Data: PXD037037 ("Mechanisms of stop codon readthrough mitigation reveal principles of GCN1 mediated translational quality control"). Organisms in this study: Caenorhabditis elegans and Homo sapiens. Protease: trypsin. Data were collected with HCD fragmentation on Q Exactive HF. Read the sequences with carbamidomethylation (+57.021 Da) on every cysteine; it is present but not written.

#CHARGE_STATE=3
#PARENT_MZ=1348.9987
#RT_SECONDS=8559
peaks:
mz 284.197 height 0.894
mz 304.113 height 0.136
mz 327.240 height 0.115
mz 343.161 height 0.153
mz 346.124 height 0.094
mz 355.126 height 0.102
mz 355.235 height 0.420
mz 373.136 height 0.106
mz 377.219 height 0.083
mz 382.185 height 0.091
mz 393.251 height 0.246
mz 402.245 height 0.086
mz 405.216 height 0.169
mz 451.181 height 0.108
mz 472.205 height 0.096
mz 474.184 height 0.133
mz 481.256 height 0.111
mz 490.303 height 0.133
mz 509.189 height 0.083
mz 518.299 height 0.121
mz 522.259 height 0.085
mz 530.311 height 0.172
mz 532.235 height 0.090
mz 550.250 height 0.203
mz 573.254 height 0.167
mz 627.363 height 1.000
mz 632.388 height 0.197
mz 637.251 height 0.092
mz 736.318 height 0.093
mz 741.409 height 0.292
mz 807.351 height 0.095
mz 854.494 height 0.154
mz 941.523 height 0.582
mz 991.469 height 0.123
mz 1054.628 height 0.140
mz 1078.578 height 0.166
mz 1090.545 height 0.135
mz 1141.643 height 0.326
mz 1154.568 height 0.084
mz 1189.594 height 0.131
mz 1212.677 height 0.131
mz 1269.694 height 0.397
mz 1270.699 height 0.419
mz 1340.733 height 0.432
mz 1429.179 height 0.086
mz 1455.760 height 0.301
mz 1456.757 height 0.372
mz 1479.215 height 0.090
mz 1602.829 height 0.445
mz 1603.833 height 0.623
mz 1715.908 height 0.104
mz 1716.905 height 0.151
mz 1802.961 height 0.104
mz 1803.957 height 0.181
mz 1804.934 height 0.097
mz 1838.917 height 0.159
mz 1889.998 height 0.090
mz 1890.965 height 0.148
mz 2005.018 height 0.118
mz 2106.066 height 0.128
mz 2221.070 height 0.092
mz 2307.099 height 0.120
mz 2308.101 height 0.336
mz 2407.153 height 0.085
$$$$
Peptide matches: {"GILAYTEDQVVSTDFVSDTNSSIFDAGASISLNPHFVK": "99%"}
Chemical formula: C180H274N44O62 | Backbone bonds with an ion: 20 of 37 | Precursor neutral mass: 4043.974 Da
Peak assignments: 284.197 b(3), 304.113 int. STD, 327.240 a(4), 343.161 int. DQV, 346.124 int. TED, 355.126 int. EDQ-H2O, 355.235 b(4), 373.136 int. EDQ, 382.185 int. PHF, 393.251 y(3), 451.181 int. STDF, 472.205 int. EDQV, 474.184 int. TEDQ, 481.256 int. PHFV, 490.303 a(5), 509.189 int. YTED, 518.299 b(5), 530.311 y(4), 627.363 y(5), 741.409 y(6), 854.494 y(7), 941.523 y(8), 991.469 b(9), 1090.545 b(10), 1141.643 y(10), 1212.677 y(11), 1269.694 y(12), 1270.699 y(12) isotope, 1340.733 y(13), 1455.760 y(14), 1456.757 y(14) isotope, 1602.829 y(15), 1603.833 y(15) isotope, 1715.908 y(16), 1716.905 y(16) isotope, 1802.961 y(17), 1803.957 y(17) isotope, 1889.998 y(18)